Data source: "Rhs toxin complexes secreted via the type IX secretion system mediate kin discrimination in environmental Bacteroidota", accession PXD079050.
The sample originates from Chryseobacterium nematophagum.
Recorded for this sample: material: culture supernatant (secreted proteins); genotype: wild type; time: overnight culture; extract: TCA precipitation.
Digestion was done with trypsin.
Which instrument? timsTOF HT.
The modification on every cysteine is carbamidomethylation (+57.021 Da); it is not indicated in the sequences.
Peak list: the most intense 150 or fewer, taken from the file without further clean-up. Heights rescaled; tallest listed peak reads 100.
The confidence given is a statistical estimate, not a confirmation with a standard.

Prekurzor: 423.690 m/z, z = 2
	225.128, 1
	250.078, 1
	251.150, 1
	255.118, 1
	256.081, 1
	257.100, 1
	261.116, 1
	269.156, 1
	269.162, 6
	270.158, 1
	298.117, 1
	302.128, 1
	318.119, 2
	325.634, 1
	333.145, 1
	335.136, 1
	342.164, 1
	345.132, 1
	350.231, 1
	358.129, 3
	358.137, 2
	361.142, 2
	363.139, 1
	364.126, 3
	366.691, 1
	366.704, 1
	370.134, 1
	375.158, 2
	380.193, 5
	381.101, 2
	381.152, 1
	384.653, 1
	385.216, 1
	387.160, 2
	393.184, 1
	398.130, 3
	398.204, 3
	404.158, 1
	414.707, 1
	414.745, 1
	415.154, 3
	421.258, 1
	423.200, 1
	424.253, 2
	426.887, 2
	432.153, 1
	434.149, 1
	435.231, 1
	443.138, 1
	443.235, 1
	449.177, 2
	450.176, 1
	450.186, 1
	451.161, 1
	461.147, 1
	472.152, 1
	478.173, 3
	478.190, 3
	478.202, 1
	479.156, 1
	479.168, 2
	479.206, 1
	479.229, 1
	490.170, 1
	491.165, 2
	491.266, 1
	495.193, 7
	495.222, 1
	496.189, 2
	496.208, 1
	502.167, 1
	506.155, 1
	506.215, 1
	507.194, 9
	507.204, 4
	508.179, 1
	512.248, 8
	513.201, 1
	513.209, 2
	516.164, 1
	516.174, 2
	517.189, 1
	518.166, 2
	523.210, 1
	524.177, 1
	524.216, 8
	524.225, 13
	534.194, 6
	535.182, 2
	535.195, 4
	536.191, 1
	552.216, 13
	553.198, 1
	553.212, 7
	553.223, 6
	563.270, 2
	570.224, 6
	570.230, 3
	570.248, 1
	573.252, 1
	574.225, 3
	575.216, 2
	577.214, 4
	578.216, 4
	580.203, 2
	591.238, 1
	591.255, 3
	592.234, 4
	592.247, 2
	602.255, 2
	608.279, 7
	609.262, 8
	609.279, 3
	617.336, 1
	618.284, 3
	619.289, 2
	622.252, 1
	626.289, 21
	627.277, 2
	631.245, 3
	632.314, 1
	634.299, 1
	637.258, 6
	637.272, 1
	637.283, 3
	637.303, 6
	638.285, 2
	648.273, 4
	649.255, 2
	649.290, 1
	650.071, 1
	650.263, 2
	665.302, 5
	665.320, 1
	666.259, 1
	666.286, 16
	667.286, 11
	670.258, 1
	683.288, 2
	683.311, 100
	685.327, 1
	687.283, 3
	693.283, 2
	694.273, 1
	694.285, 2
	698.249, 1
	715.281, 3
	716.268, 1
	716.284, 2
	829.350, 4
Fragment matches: 269.162 (y(2)), 398.204 (y(3)), 512.248 (y(4)), 626.289 (y(5)), 683.311 (y(6)), 342.164 (y(6)²⁺), 335.136 (b(3)), 449.177 (b(4)), 715.281 (b(6)), 358.137 (b(6)²⁺), 251.150 (y(2)-H2O), 380.193 (y(3)-H2O), 495.222 (y(4)-NH3), 608.279 (y(5)-H2O), 609.262 (y(5)-NH3), 665.302 (y(6)-H2O), 666.286 (y(6)-NH3), 432.153 (b(4)-NH3), 698.249 (b(6)-NH3), 687.283 (a(6)), 363.139 (int(NEH-H2O)), 381.152 (int(NEH)), 495.193 (int(NNEH)), 450.176 (b(4) isotope), 609.279 (y(5)-H2O isotope), 667.286 (y(6)-NH3 isotope), 716.284 (b(6) isotope)
Peptide: YGNNEHI [very high]
Intensity explained: 46%; Backbone bonds with an ion: 6 of 6; Taxon: Chryseobacterium nematophagum; Stretches of unproven order: none